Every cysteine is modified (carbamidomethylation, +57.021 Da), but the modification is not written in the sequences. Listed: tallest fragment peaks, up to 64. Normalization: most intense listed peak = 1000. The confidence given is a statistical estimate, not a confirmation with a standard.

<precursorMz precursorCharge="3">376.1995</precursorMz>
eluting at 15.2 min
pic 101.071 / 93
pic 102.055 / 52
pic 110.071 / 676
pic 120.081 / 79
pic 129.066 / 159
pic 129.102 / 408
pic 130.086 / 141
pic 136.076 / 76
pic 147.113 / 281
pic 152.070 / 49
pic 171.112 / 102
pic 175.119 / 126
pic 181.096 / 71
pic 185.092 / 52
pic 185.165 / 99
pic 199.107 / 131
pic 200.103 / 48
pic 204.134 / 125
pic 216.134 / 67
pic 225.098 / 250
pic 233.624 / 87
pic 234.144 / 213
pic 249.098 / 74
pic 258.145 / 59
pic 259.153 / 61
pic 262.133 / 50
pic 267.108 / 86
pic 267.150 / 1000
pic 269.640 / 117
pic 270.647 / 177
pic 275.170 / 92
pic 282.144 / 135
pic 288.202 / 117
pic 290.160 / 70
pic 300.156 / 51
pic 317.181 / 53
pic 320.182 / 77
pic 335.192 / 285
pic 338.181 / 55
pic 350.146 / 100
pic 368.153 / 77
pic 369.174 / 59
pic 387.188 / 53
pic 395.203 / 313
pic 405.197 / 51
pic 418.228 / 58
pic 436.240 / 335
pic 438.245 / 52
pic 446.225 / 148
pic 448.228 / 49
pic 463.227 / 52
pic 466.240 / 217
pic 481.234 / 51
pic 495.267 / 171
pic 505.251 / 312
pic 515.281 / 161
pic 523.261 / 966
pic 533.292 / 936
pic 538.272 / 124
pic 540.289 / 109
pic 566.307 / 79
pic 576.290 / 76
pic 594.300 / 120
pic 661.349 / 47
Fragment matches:
101.071  int(GA-CO)
110.071  Imm-H
129.066  int(GA)
129.102  y1-H2O
130.086  y1-NH3
147.113  y1
171.112  int(LG)
181.096  int(PT-H2O)
199.107  int(PT)
200.103  int(AGA)
216.134  y2-H2O
225.098  b2
233.624  b5 2+
234.144  y2
258.145  y5-H2O 2+
262.133  b6 2+
267.150  y5 2+
282.144  int(PTT-H2O)
300.156  int(PTT)
317.181  y3-H2O
335.192  y3
338.181  b3
387.188  int(PTTS)
395.203  b4
418.228  y4-H2O
436.240  y4
438.245  a5
448.228  b5-H2O
466.240  b5
495.267  y11 2+
505.251  b6-H2O
515.281  y5-H2O
523.261  b6
533.292  y5
566.307  a7
576.290  b7-H2O
594.300  b7
661.349  y7
First choice: HSLGAGAPTTSK
Conf.: 99%
Formula: C47H79N15O17
Calculated monoisotopic mass: 1125.5778 Da
Bond coverage: 11 of 11
Measured neutral mass: 1125.577 Da
Order not fixed by the main ion series: none

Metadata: The sample originates from Marchantia polymorpha. Experimental condition: run type: fraction series; material: thallus with rhizoids; pooled conditions: Tak-1, Tak-2, Mpfer-1, Mpmri-1; extract: strong cation exchange fractionation; fraction: SCX fraction 8. The proteins had been digested by trypsin. Instrument = Q Exactive Plus; fragmentation = HCD.